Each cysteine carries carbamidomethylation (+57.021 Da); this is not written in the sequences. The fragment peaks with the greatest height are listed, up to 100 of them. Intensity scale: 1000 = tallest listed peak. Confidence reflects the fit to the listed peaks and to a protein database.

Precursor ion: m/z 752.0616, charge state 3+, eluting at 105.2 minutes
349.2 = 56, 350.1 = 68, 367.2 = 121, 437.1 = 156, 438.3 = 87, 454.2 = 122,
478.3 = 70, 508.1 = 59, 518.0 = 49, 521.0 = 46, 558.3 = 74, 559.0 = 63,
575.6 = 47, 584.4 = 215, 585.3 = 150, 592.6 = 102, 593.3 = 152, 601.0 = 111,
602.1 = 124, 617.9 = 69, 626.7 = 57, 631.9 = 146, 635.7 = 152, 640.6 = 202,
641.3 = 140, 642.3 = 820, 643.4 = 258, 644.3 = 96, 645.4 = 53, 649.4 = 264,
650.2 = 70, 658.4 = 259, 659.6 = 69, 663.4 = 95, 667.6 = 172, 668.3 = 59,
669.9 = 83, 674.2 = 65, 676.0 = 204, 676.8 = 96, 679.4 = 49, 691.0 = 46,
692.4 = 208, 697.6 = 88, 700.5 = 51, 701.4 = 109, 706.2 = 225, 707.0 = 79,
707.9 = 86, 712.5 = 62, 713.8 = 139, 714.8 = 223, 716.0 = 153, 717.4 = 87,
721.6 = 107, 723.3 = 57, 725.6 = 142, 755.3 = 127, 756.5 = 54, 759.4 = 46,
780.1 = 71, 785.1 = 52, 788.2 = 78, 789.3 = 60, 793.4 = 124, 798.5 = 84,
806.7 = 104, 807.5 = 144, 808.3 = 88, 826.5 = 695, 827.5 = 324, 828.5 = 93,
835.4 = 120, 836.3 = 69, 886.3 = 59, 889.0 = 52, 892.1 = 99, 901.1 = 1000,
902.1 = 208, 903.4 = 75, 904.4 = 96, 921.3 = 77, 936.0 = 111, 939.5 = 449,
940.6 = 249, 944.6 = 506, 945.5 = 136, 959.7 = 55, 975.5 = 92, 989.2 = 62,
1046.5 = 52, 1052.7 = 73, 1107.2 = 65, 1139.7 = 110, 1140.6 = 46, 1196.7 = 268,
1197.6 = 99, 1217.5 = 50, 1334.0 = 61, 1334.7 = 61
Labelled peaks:
b3-H2O	349.2
b3-NH3	350.1
b3	367.2
b4-NH3	437.1
y4	438.3
b4	454.2
b10²⁺	558.3
y5	585.3
y6	642.3
y6 isotope	643.4
b12-H2O²⁺	649.4
b12²⁺ or y13-H2O²⁺	658.4
y13²⁺	667.6
y19³⁺	676.0
b13²⁺	714.8
y7	755.3
y7 isotope	756.5
y15²⁺	788.2
b7	793.4
y8	826.5
y8 isotope	827.5
b16²⁺	835.4
y17-H2O²⁺	892.1
y17²⁺	901.1
b8-NH3	904.4
b8	921.3
y9	939.5
y9 isotope	940.6
y18²⁺	944.6
y10	1052.7
y11	1139.7
y11 isotope	1140.6
y12	1196.7
y12 isotope	1197.6
Peptide: DNHSPEIQHGSLLALGFTVGR[Label:13C(6)] (very high)
PTMs: a heavy SILAC label on R21 | Formula: C92[13C]6H154N30O31 | Mass error: +1.4 ppm | Share of listed intensity explained: 55% | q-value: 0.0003 | Species: Homo sapiens | Measured neutral mass: 2253.163 Da

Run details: Sample: Homo sapiens. The digest was prepared with trypsin. Mass spectrometer LTQ Orbitrap Velos, fragmentation CID. Expect fragment mass errors of up to 0.5 m/z.